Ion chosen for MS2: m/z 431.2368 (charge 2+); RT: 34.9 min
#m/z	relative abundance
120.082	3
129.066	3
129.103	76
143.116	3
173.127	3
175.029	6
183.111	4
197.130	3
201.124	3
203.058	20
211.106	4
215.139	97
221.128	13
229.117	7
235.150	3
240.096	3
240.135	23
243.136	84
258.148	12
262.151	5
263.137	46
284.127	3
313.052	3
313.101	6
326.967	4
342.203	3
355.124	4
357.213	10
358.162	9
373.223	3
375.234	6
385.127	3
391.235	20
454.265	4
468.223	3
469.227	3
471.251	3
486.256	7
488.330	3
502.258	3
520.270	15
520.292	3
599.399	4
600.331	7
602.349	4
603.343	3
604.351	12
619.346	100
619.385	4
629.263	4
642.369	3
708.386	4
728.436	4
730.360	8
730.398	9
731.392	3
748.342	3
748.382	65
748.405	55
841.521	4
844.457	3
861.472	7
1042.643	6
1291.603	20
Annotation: 263.137 = y2 +PF | 391.235 = y3 +K | 520.270 = y4 +E | 619.346 = y5 +V | 748.382 = y6 +E | 243.136 = b2 +IE | 342.203 = b3 +V | 471.251 = b4 +E | 373.223 = y3-H2O | 502.258 = y4-H2O | 215.139 = a2 | 861.472 = prec | 201.124 = int EV-CO | 211.106 = int EV-H2O | 229.117 = int EV | 240.135 = int EK-H2O | 258.148 = int EK | 357.213 = int VEK | 358.162 = int EVE | 454.265 = int VEKP | 486.256 = int EVEK | 120.082 = imm. F
Proposed peptides: {"IEVEKPF": 0.98}
Formula: C41H64N8O12
Monoisotopic mass: 860.4644 Da
Specificity: one end was not made by the enzyme

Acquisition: The study's record names Pan troglodytes and Pongo pygmaeus. Sample details: material: seminal plasma. The proteins had been digested by trypsin. Analysis was carried out on Orbitrap Fusion.